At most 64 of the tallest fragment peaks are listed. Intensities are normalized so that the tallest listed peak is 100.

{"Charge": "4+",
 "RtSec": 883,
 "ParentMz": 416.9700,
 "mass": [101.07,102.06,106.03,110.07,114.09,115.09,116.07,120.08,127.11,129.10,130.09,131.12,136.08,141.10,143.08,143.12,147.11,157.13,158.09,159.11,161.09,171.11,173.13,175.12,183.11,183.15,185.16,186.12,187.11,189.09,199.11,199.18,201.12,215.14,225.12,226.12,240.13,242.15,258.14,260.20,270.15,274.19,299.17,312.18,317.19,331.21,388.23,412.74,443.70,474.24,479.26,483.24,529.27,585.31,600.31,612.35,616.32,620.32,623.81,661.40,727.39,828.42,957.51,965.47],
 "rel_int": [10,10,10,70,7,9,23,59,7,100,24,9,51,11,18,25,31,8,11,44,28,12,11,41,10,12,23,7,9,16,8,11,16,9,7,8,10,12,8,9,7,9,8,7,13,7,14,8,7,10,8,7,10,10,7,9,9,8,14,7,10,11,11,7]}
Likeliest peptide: TSVIQ[Deamidated]GIHTDHNTLK 85%; something else 15%
Chemical formula: C71H117N21O25 | Precursor error: -1.2 ppm | Matched intensity: 34% | Backbone bonds with an ion: 6 of 14 | Species: Homo sapiens | Neutral mass: 1663.851 Da | Residues whose order the peaks leave open: T1-S2, V3-I7, T9-D10, H11-T13
Peak identities:
110.07: immonium H
129.10: y(1)-H2O
130.09: y(1)-NH3
147.11: y(1)
161.09: a(2)
189.09: b(2)
260.20: y(2)
270.15: b(3)-H2O
474.24: y(8)-H2O^2
483.24: y(8)^2
612.35: y(5)
623.81: y(11)-H2O^2
828.42: y(7)
965.47: y(8)

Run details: Species sampled: Homo sapiens. Sample conditions: strain: ZR-75-1; material: cultured breast cancer cells; health: breast carcinoma cell line; method: label-free LC-MS/MS, Q Exactive. Digested with trypsin. These are HCD spectra.